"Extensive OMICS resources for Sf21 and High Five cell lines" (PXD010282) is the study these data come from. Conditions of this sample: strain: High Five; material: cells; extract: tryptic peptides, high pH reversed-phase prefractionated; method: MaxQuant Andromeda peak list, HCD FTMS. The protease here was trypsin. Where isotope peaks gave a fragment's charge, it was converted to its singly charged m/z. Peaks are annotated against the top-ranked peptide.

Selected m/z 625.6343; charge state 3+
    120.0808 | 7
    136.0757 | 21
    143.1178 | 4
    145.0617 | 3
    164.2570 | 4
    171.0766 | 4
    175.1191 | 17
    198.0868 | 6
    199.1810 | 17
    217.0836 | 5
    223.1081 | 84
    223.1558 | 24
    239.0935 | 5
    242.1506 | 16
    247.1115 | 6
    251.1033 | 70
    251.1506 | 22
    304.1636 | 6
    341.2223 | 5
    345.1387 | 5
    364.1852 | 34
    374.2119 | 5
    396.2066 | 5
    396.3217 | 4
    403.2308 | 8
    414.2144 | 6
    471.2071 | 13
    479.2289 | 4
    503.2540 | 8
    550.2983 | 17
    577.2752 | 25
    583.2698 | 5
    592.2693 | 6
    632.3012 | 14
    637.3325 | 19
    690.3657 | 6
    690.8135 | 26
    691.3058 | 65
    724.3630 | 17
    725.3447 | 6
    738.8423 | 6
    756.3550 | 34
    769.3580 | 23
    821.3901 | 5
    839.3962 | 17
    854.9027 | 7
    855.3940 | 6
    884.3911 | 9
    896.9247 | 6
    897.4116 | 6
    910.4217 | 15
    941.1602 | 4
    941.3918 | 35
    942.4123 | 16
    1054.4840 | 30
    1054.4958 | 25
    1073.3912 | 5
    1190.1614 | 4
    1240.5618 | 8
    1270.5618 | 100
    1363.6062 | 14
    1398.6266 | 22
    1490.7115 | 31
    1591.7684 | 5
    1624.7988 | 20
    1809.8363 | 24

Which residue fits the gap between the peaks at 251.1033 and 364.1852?
gap=113.0819; residue=leucine or isoleucine (L/I); residue mass=113.0841

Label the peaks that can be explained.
[(175.12, "y1"), (374.21, "y4"), (503.25, "y5"), (632.30, "y6"), (769.36, "y7"), (884.39, "y8"), (941.39, "y9"), (471.21, "y9++"), (1054.50, "y10"), (592.27, "y11++"), (1270.56, "y12"), (1398.63, "y13"), (756.36, "y14++"), (1624.80, "y15"), (251.10, "b2"), (364.19, "b3"), (821.39, "b7"), (583.27, "y11-H2O++"), (690.81, "y13-H2O++"), (691.31, "y13-NH3++"), (223.11, "a2"), (217.08, "internal SE"), (242.15, "internal LQ"), (345.14, "internal QSE"), (136.08, "imm Y")]

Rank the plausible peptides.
{"SYLLQSELGDHEEGAAR": "secure"}